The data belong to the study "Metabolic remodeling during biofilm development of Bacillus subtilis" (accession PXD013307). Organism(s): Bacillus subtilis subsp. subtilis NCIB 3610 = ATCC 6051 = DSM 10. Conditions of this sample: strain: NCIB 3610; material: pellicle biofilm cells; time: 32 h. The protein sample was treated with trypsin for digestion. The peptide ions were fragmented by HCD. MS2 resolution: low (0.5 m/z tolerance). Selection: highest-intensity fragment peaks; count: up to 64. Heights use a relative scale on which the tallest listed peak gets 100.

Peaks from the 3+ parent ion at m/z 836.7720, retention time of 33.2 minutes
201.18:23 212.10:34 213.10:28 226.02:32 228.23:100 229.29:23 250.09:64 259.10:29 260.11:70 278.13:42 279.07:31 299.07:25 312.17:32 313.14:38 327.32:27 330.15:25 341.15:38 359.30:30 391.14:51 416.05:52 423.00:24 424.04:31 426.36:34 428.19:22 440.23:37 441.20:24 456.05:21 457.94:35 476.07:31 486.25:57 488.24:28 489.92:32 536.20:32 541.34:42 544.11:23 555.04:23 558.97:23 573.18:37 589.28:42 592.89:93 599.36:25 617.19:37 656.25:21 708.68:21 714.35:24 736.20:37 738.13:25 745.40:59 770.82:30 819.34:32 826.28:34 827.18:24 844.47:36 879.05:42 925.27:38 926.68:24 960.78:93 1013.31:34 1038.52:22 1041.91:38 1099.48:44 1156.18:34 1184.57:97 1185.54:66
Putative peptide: VVINYYSNKQDPNEVKEEVIK (almost certain)
Mods: none; Calculated monoisotopic mass: 2507.2908 Da; Mass error: +1.4 ppm; Backbone bonds with an ion: 13 of 20; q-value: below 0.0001; Protein match: Glucose 1-dehydrogenase (gdh, P12310); Position in protein: 34-54; Taxon: Bacillus subtilis; Observed mass: 2507.294 Da
Marked peaks:
260.11	y2
312.17	b3
359.30	y3
423.00	y7^2
426.36	b4
488.24	y4
541.34	b9^2
589.28	b5
592.89	y10^2
599.36	y5-H2O
617.19	y5
714.35	y12^2
745.40	y6
770.82	y19^3
844.47	y7
879.05	y15^2
960.78	y16^2
1041.91	y17^2
1099.48	y18^2
1184.57	y10
1185.54	y10 iso1